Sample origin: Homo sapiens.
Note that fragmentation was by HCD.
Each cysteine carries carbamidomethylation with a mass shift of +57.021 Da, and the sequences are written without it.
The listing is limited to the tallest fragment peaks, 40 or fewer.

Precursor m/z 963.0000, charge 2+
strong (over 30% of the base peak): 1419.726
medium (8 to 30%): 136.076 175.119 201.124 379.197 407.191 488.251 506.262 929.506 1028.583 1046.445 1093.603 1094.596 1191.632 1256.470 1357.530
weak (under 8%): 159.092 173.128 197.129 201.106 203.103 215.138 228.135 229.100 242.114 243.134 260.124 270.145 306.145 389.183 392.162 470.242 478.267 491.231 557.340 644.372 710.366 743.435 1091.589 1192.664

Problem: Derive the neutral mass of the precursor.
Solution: 1923.985 Da, found by subtracting 1.00728 from the m/z and multiplying the difference by 2.

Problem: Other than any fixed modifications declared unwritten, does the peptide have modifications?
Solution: No, none to report.

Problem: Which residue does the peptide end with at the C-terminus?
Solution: That is arginine (R).

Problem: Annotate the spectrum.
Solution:
y1	175.119
y5	557.340
y6	644.372
y7	743.435
y9	929.506
y10	1028.583
y11	1191.632
y13	1419.726
y13++	710.366
b2	203.103
b3	260.124
b4	407.191
b5	506.262
b3-H2O	242.114
b4-H2O	389.183
b5-H2O	488.251
a4	379.197
a5	478.267
internal VP	197.129
internal PM-CO	201.106
internal PM	229.100
internal PTA	270.145
internal TGF	306.145
internal PMY	392.162
internal VPMY	491.231
Y immonium	136.076

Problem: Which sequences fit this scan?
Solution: TTGFVPMYVGEVSPTALR - almost certain, 99%